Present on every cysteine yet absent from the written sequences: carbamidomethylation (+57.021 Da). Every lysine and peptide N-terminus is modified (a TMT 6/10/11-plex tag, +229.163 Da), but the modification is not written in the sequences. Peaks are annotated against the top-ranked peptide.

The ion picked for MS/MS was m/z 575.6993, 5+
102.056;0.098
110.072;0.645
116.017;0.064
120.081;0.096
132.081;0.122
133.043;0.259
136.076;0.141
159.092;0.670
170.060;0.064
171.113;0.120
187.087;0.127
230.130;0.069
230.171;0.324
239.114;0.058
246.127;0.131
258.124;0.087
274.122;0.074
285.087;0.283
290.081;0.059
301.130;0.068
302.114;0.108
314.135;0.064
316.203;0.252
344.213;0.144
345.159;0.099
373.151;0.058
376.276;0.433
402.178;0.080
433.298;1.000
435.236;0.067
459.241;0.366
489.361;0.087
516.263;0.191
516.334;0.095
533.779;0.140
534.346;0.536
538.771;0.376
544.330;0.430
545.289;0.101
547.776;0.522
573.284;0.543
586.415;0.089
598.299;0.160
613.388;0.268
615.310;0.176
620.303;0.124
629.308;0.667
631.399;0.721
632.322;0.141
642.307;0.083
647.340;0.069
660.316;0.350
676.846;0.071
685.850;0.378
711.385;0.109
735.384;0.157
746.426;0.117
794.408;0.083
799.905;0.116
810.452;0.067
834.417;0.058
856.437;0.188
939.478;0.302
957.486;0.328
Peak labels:
mz,ion
102.056,imm(E)
110.072,imm(H)
133.043,imm(C(cam))
136.076,imm(Y)
159.092,imm(W)
230.130,int AW-CO
230.171,tag ion
239.114,int TH
246.127,int CL-CO
258.124,int AW
274.122,int CL
290.081,int EC
301.130,int HY
302.114,int WD
314.135,int DPT
316.203,y4(2+)
344.213,b1
345.159,int CLA
373.151,int AWD
376.276,y1
402.178,int THY
433.298,y2
435.236,int PVTH
459.241,b2
516.263,b3
516.334,y3-H2O
534.346,y3
538.771,b9-H2O(2+)
545.289,a4
547.776,b9(2+)
573.284,b4
598.299,int PVTHY
613.388,y4-H2O
620.303,b10-H2O(2+)
629.308,b10(2+)
631.399,y4
632.322,a5
642.307,b5-H2O
660.316,b5
676.846,b11-H2O(2+)
685.850,b11(2+)
711.385,int PVTHYI
735.384,b12(2+)
746.426,y5
799.905,b13(2+)
856.437,b7
939.478,b8-H2O
957.486,b8
Best hit: NDGGSPVTHYIVECLAWDPTGK
Confidence in the match: very high, 99%
PTMs: only the fixed ones
Formula: C122[13C]8H198N30[15N]2O39S
Theoretical neutral mass: 2873.4424 Da
Precursor error: +6.2 ppm
Matched intensity: 85%
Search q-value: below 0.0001
Protein match: Titin (Ttn, A2ASS6)
Species: Mus musculus
Precursor neutral mass: 2873.460 Da
Order taken from the database: P6-V7, C14-W17

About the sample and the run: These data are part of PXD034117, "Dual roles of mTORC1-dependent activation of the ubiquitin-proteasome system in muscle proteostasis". The sample was sourced from Mus musculus. Experimental condition: material: skeletal muscle. Cleaved with trypsin. Spectrometer: Q Exactive HF.